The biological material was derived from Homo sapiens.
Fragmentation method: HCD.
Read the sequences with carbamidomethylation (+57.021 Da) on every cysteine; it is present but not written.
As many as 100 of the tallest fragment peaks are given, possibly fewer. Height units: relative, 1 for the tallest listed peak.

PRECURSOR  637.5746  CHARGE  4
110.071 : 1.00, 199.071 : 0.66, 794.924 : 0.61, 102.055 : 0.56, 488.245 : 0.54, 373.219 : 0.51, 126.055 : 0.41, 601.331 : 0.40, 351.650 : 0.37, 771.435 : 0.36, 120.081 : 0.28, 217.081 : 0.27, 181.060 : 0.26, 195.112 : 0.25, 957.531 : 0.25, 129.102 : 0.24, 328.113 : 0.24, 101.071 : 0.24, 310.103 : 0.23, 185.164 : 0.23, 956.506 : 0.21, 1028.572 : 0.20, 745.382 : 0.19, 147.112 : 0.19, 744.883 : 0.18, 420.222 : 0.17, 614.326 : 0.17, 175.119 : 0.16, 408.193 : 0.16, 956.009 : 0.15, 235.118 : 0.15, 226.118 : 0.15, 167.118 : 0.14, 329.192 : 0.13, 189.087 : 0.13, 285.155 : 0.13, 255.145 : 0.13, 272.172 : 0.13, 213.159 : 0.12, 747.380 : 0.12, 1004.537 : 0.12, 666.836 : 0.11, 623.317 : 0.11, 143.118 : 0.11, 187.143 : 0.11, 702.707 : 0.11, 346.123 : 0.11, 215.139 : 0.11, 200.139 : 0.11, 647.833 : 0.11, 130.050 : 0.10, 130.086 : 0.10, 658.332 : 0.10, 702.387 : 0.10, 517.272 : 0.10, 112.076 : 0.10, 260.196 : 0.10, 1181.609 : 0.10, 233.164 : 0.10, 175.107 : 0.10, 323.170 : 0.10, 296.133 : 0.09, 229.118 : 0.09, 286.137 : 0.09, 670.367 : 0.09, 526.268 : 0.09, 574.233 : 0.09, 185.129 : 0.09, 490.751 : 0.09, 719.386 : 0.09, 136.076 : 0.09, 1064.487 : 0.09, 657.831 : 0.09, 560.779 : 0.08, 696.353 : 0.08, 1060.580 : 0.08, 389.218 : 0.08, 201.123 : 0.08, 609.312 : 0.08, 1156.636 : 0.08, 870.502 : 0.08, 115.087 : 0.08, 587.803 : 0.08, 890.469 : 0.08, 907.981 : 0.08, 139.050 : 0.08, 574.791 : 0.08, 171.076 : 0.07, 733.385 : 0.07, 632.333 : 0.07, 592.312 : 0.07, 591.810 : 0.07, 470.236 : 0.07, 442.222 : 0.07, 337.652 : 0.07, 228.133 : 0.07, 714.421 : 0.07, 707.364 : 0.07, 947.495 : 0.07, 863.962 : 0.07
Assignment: [Acetyl]-SSEPPPPPQPPTHQASVGLLDTPR
Assignment confidence: 99%
Modifications: acetylation on the N-terminus
Theoretical neutral mass: 2546.2765 Da
Precursor mass error: -2.8 ppm
Explained intensity: 54%
Bonds covered: 17 of 23
From protein: Calcium-regulated heat-stable protein 1 (CARHSP1, Q9Y2V2)
Residues the ladder does not order: P7-Q9, P10-H13
Matched peaks:
175.12,y1
272.17,y2
373.22,y3
488.25,y4
601.33,y5
714.42,y6
771.44,y7
870.50,y8
957.53,y9
1028.57,y10
1156.64,y11
794.92,y15²⁺
956.01,y18²⁺
1004.54,y19²⁺
130.05,b1
217.08,b2
346.12,b3
255.15,y2-NH3
470.24,y4-H2O
947.50,y18-NH3²⁺
199.07,b2-H2O
328.11,b3-H2O
102.06,a1
189.09,a2
167.12,PP-CO internal
195.11,PP internal
201.12,LD-CO internal
226.12,PQ internal
229.12,LD internal
323.17,PPQ internal
389.22,PPPP internal
420.22,PPPQ internal
517.27,PPPPQ internal
614.33,PPPPPQ internal
658.33,PQPPTH internal
101.07,Q immonium
110.07,H immonium
956.51,y18²⁺+i